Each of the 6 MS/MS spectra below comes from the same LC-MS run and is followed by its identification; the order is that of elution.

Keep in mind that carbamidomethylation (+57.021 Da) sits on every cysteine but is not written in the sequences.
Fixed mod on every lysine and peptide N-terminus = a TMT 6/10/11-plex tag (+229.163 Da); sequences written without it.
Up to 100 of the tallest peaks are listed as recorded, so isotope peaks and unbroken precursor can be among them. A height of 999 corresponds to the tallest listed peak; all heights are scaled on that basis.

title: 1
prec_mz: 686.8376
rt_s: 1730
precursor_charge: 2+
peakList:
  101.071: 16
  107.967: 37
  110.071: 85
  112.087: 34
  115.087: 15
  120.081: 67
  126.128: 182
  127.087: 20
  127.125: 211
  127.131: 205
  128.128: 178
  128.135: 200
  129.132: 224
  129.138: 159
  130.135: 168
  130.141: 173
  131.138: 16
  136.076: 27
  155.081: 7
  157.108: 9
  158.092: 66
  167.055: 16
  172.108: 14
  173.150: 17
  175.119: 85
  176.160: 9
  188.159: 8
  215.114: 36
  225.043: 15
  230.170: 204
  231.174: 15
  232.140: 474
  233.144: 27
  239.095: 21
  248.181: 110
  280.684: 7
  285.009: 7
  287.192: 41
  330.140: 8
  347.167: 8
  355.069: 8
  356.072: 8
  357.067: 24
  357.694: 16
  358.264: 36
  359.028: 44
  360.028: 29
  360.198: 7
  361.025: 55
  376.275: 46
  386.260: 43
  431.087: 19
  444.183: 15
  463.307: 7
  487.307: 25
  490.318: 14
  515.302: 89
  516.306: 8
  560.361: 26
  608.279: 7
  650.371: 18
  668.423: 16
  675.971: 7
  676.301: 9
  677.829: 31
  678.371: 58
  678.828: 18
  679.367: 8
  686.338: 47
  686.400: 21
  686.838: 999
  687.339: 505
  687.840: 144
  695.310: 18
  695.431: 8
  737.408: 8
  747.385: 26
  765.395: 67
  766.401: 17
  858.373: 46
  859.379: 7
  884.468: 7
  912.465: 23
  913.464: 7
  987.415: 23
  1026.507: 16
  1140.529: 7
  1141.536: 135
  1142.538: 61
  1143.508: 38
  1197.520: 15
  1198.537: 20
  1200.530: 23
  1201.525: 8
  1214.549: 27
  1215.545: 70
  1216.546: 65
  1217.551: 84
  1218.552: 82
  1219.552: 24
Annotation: immonium R-NH3 112.087 | immonium F 120.081 | reporter ion 126.128 | reporter ion 127.125 | reporter ion 127.131 | reporter ion 128.128 | reporter ion 128.135 | reporter ion 129.132 | reporter ion 129.138 | reporter ion 130.135 | reporter ion 130.141 | reporter ion 131.138 | immonium Y 136.076 | y1-H2O 157.108 | y1-NH3 158.092 | y1 175.119 | y2-NH3 215.114 | whole tag 230.170 | whole tag iso1 231.174 | y2 232.140 | y2 iso1 233.144 | b1 287.192 | y3-NH3 330.140 | y3 347.167 | a2 358.264 | b2 386.260 | y4-NH3 444.183 | a3 487.307 | b3 515.302 | b3 iso1 516.306 | y5 608.279 | a4 650.371 | precursor-H2O²⁺ 677.829 | b4 678.371 | b4 iso1 679.367 | precursor²⁺ 686.838 | precursor²⁺ iso1 687.339 | precursor²⁺ iso2 687.840 | y6 695.310 | a5 737.408 | b5-H2O 747.385 | b5 765.395 | b5 iso1 766.401 | y7 858.373 | y7 iso1 859.379 | a6 884.468 | b6 912.465 | b6 iso1 913.464 | y8 987.415 | b7 1026.507 | b8 1141.536 | b8 iso1 1142.538
Match: GVEYSFNDGR
Reliability: 0.99
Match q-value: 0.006
Precursor neutral mass: 1371.661 Da
Order taken from the database: none

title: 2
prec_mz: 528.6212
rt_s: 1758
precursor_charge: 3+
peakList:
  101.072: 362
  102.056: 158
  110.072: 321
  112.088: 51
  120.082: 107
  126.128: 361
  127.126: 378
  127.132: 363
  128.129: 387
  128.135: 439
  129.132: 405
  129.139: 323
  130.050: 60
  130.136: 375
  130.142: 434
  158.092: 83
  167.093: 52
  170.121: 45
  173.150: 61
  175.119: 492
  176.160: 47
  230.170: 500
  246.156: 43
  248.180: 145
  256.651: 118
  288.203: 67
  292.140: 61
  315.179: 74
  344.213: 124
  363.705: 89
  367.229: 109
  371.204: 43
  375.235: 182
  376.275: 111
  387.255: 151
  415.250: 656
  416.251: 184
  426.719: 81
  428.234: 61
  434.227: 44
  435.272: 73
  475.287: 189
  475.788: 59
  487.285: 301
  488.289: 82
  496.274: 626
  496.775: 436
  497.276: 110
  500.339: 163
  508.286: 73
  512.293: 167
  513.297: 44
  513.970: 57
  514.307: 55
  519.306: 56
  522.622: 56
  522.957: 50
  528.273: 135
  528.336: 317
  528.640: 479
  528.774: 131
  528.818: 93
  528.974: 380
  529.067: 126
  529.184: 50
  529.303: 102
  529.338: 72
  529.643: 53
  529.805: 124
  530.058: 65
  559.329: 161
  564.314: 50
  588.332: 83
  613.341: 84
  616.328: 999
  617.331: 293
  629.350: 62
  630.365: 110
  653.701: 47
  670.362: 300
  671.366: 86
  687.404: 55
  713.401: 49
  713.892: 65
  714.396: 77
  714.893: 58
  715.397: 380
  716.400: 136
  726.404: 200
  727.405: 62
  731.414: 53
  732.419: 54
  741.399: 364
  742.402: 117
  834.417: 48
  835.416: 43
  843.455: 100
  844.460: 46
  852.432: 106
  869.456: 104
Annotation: immonium Q 101.072 | immonium E 102.056 | immonium H 110.072 | immonium R-NH3 112.088 | reporter ion 126.128 | reporter ion 127.126 | reporter ion 127.132 | reporter ion 128.129 | reporter ion 128.135 | reporter ion 129.132 | reporter ion 129.139 | reporter ion 130.136 | reporter ion 130.142 | y1-NH3 158.092 | y1 175.119 | whole tag 230.170 | y4²⁺ 256.651 | y2 288.203 | y7²⁺ 371.204 | y3 375.235 | y8-NH3²⁺ 426.719 | b2 487.285 | b2 iso1 488.289 | y4 512.293 | y4 iso1 513.297 | precursor-H2O³⁺ 522.622 | precursor-H2O³⁺ iso1 522.957 | a3 588.332 | y5 613.341 | b3 616.328 | b3 iso1 617.331 | y6 670.362 | y6 iso1 671.366 | a4 687.404 | b4 715.397 | b4 iso1 716.400 | y7 741.399 | y7 iso1 742.402 | b5 843.455 | b5 iso1 844.460 | y8-NH3 852.432 | y8 869.456
Match: WAEVQAGTHSIR
Reliability: 0.99
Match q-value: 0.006
Precursor neutral mass: 1582.842 Da
Order taken from the database: W1-A2

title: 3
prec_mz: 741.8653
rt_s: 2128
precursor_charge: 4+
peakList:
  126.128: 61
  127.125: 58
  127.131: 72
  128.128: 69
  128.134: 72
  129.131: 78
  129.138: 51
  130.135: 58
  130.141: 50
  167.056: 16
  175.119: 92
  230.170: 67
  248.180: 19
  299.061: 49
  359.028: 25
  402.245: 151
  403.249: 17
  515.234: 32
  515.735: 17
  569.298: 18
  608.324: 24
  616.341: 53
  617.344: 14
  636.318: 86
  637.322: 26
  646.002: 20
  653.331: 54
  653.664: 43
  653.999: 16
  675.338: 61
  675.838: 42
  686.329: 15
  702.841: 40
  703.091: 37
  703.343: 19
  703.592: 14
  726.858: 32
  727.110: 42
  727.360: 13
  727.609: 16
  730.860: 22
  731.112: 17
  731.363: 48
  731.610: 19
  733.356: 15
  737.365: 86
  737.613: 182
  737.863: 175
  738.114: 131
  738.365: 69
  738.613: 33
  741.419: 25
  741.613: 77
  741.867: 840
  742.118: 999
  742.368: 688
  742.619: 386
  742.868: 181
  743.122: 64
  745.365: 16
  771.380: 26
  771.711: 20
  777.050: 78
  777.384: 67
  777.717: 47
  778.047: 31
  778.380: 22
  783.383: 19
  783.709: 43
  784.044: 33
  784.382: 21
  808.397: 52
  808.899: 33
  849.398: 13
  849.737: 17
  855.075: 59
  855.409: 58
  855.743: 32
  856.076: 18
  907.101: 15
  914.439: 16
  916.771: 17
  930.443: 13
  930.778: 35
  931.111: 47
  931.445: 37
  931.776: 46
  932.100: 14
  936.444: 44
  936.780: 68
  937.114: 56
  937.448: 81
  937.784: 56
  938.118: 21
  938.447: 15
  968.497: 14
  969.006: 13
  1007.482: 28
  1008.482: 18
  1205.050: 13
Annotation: reporter ion 126.128 | reporter ion 127.125 | reporter ion 127.131 | reporter ion 128.128 | reporter ion 128.134 | reporter ion 129.131 | reporter ion 129.138 | reporter ion 130.135 | reporter ion 130.141 | y1 175.119 | whole tag 230.170 | y4 402.245 | y4 iso1 403.249 | b8²⁺ 569.298 | a4 608.324 | y6 616.341 | y6 iso1 617.344 | b4 636.318 | b4 iso1 637.322 | b13³⁺ 653.331 | b13³⁺ iso1 653.664 | b13³⁺ iso2 653.999 | b10²⁺ 675.338 | b10²⁺ iso1 675.838 | y7 731.363 | precursor-H2O⁴⁺ 737.365 | precursor-NH3⁴⁺ 737.613 | precursor-NH3⁴⁺ iso1 737.863 | precursor-NH3⁴⁺ iso2 738.114 | precursor-NH3⁴⁺ iso3 738.365 | precursor⁴⁺ 741.867 | precursor⁴⁺ iso1 742.118 | precursor⁴⁺ iso2 742.368 | precursor⁴⁺ iso3 742.619 | b15³⁺ 745.365 | internal-KD(na)FE 771.380 | y18³⁺ 777.050 | y18³⁺ iso1 777.384 | y18³⁺ iso2 777.717 | y18³⁺ iso3 778.047 | b5 783.383 | b16³⁺ 783.709 | b16³⁺ iso1 784.044 | b16³⁺ iso2 784.382 | y12²⁺ 808.397 | y12²⁺ iso1 808.899 | b18³⁺ 855.075 | b18³⁺ iso1 855.409 | b18³⁺ iso2 855.743 | b18³⁺ iso3 856.076 | b20³⁺ 907.101 | y14²⁺ 914.439 | b21³⁺ 930.778 | b21³⁺ iso1 931.111 | b21³⁺ iso2 931.445 | b21³⁺ iso3 931.776 | y9 1007.482 | y9 iso1 1008.482
Match: YGGEFPTRPDNKDFEDVDGVAR plus a sodium ion in place of a proton (+21.982 Da), site not determined
Reliability: 0.90
Precursor neutral mass: 2963.432 Da

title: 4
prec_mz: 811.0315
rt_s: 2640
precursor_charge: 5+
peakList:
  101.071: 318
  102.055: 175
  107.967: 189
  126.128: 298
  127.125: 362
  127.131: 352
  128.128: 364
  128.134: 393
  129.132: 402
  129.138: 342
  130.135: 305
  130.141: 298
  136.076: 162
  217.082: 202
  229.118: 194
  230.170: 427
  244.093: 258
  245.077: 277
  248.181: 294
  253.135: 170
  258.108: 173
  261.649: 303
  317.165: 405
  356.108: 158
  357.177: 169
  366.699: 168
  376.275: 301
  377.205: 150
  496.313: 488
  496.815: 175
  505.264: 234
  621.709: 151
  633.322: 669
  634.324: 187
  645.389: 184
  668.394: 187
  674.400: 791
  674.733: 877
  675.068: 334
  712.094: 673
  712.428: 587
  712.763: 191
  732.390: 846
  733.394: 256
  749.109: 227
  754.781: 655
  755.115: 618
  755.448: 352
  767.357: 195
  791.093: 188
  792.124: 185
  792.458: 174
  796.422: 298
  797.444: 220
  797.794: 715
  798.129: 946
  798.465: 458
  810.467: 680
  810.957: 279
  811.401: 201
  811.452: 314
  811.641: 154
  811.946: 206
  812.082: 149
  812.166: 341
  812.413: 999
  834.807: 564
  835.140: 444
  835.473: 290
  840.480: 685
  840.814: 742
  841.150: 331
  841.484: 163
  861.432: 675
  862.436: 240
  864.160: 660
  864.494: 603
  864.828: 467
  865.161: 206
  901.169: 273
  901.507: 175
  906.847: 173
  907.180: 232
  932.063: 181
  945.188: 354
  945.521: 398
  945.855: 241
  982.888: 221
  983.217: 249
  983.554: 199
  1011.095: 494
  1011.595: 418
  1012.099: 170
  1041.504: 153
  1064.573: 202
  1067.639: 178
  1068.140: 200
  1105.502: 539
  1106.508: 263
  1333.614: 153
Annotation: immonium Q 101.071 | immonium E 102.055 | reporter ion 126.128 | reporter ion 127.125 | reporter ion 127.131 | reporter ion 128.128 | reporter ion 128.134 | reporter ion 129.132 | reporter ion 129.138 | reporter ion 130.135 | reporter ion 130.141 | internal-EN(deam)-CO 217.082 | internal-VE 229.118 | whole tag 230.170 | internal-DQ 244.093 | internal-EN(deam) 245.077 | internal-QE 258.108 | internal-QVE 357.177 | y1 376.275 | b1 377.205 | y4²⁺ 496.313 | y4²⁺ iso1 496.815 | b2 505.264 | y10³⁺ 621.709 | b3 633.322 | b3 iso1 634.324 | y11³⁺ 645.389 | b4-CH4SO 668.394 | y12³⁺ 674.400 | y12³⁺ iso1 674.733 | y12³⁺ iso2 675.068 | y13³⁺ 712.094 | y13³⁺ iso1 712.428 | y13³⁺ iso2 712.763 | b4 732.390 | b4 iso1 733.394 | y14³⁺ 754.781 | y14³⁺ iso1 755.115 | y14³⁺ iso2 755.448 | y15³⁺ 797.794 | y15³⁺ iso1 798.129 | y15³⁺ iso2 798.465 | y16³⁺ 840.480 | y16³⁺ iso1 840.814 | y16³⁺ iso2 841.150 | y16³⁺ iso3 841.484 | b5 861.432 | b5 iso1 862.436 | y17³⁺ 864.160 | y17³⁺ iso1 864.494 | y17³⁺ iso2 864.828 | y17³⁺ iso3 865.161 | y18³⁺ 906.847 | y18³⁺ iso1 907.180 | y10²⁺ 932.063 | y19³⁺ 945.188 | y19³⁺ iso1 945.521 | y19³⁺ iso2 945.855 | y20³⁺ 982.888 | y20³⁺ iso1 983.217 | y20³⁺ iso2 983.554 | y12²⁺ 1011.095 | y12²⁺ iso1 1011.595 | y12²⁺ iso2 1012.099 | b7-CH4SO 1041.504 | y13²⁺ 1067.639 | y13²⁺ iso1 1068.140 | b7 1105.502 | b7 iso1 1106.508 | b9 1333.614
Match: M(ox)QQVEN(deam)ELDQAQEQLSAANTKLDEKEK
Reliability: 0.99
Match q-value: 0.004
Precursor neutral mass: 4050.121 Da
Order taken from the database: N6-E7, A18-D23, E24-E26

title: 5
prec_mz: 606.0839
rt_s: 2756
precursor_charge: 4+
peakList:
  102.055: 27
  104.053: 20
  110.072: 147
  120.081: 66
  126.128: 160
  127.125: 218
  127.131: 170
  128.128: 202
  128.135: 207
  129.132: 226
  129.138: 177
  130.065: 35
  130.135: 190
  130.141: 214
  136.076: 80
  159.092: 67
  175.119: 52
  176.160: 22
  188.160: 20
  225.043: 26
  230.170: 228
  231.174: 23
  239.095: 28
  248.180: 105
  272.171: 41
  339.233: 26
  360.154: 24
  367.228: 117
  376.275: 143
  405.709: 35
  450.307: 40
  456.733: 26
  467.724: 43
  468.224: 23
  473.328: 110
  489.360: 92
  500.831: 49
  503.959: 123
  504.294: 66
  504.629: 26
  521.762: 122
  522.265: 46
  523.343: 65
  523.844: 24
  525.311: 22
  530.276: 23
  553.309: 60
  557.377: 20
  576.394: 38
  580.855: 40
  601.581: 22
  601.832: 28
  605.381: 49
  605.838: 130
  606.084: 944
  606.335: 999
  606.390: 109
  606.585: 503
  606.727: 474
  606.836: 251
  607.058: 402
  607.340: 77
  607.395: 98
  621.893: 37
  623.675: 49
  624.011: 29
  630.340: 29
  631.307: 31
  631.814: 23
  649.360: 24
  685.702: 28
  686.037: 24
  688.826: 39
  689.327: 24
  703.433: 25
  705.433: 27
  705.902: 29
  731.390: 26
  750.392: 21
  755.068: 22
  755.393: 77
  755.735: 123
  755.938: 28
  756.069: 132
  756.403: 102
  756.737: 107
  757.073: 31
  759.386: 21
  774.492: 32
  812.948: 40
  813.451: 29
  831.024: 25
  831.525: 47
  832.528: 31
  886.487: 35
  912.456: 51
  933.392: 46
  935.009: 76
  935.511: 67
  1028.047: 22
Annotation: immonium H 110.072 | immonium F 120.081 | reporter ion 126.128 | reporter ion 127.125 | reporter ion 127.131 | reporter ion 128.128 | reporter ion 128.135 | reporter ion 129.132 | reporter ion 129.138 | reporter ion 130.135 | reporter ion 130.141 | immonium W 159.092 | whole tag 230.170 | whole tag iso1 231.174 | a1 339.233 | internal-PFD 360.154 | b1 367.228 | y1 376.275 | b5²⁺ 456.733 | y2 473.328 | y9³⁺ 503.959 | y9³⁺ iso1 504.294 | y9³⁺ iso2 504.629 | y5²⁺ 523.343 | y5²⁺ iso1 523.844 | a2 525.311 | b2 553.309 | y6²⁺ 580.855 | precursor-H2O⁴⁺ 601.581 | precursor-NH3⁴⁺ 601.832 | precursor⁴⁺ 606.084 | precursor⁴⁺ iso1 606.335 | precursor⁴⁺ iso2 606.585 | precursor⁴⁺ iso3 606.836 | y12³⁺ 623.675 | y12³⁺ iso1 624.011 | b8²⁺ 631.307 | b8²⁺ iso1 631.814 | y7²⁺ 649.360 | y13³⁺ 685.702 | y13³⁺ iso1 686.037 | b9²⁺ 688.826 | b9²⁺ iso1 689.327 | y8²⁺ 705.902 | y10²⁺ 812.948 | y10²⁺ iso1 813.451 | y11²⁺ 886.487 | b5 912.456 | y12²⁺ 935.009 | y12²⁺ iso1 935.511 | y13²⁺ 1028.047
Match: HWPFDVIDDNTKPK and a sodium ion in place of a proton (+21.982 Da), position not fixed by the fragments
Reliability: 0.90
Precursor neutral mass: 2420.306 Da

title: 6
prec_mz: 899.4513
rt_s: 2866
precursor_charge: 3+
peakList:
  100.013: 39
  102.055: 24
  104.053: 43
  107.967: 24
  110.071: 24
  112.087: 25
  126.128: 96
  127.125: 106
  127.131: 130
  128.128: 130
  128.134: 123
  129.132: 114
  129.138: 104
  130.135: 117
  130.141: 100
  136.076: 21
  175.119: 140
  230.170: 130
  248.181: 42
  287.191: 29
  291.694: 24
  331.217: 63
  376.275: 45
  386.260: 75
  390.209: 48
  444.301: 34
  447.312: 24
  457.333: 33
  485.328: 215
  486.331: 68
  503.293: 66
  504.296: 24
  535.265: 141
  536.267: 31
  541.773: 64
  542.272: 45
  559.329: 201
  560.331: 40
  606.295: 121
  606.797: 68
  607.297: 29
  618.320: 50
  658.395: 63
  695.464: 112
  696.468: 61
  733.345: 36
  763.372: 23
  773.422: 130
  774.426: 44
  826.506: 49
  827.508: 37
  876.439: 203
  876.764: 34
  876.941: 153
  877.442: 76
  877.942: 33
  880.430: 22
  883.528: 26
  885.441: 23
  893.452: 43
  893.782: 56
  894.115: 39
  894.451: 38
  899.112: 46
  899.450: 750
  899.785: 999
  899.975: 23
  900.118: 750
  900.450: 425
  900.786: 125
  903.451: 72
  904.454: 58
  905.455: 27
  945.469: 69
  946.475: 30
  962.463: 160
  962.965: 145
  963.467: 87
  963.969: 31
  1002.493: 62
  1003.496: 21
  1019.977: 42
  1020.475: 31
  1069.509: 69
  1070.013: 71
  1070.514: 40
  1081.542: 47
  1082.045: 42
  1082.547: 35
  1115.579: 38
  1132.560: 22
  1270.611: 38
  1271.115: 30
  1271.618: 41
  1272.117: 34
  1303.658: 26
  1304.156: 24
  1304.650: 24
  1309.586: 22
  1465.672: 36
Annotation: immonium E 102.055 | immonium R-NH3 112.087 | reporter ion 126.128 | reporter ion 127.125 | reporter ion 127.131 | reporter ion 128.128 | reporter ion 128.134 | reporter ion 129.132 | reporter ion 129.138 | reporter ion 130.135 | reporter ion 130.141 | immonium Y 136.076 | y1 175.119 | whole tag 230.170 | b1 331.217 | b2 444.301 | y4 535.265 | y4 iso1 536.267 | y8²⁺ 541.773 | y8²⁺ iso1 542.272 | b3 559.329 | b3 iso1 560.331 | y9²⁺ 606.295 | y9²⁺ iso1 606.797 | y9²⁺ iso2 607.297 | b4 658.395 | y12-NH3²⁺ 733.345 | y6 763.372 | b5 773.422 | b5 iso1 774.426 | y15²⁺ 876.439 | y15²⁺ iso1 876.941 | y15²⁺ iso2 877.442 | y15²⁺ iso3 877.942 | precursor-H2O³⁺ 893.452 | precursor-H2O³⁺ iso1 893.782 | precursor-H2O³⁺ iso2 894.115 | precursor-H2O³⁺ iso3 894.451 | precursor³⁺ 899.450 | precursor³⁺ iso1 899.785 | precursor³⁺ iso2 900.118 | precursor³⁺ iso3 900.450 | b7 945.469 | b7 iso1 946.475 | y17²⁺ 962.463 | y17²⁺ iso1 962.965 | y17²⁺ iso2 963.467 | y17²⁺ iso3 963.969 | b8 1002.493 | b8 iso1 1003.496 | y18²⁺ 1019.977 | y18²⁺ iso1 1020.475 | y19²⁺ 1069.509 | y19²⁺ iso1 1070.013 | y19²⁺ iso2 1070.514 | b18²⁺ 1081.542 | b18²⁺ iso1 1082.045 | b18²⁺ iso2 1082.547 | b9 1115.579 | y10-NH3 1309.586 | y12-NH3 1465.672
Match: TIDVN(deam)GDGLVGVDEYRLDCISR
Reliability: 0.99
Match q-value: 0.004
Precursor neutral mass: 2695.332 Da
Order taken from the database: G6-D7, V10-D13, Y15-R16, L17-D18, C19-S21

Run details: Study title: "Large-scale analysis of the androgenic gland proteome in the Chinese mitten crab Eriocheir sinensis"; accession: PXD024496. Sample organism: Eriocheir sinensis. Digestion of the proteins employed trypsin. The fragmentation method was HCD, and the measurements were made on Q Exactive HF.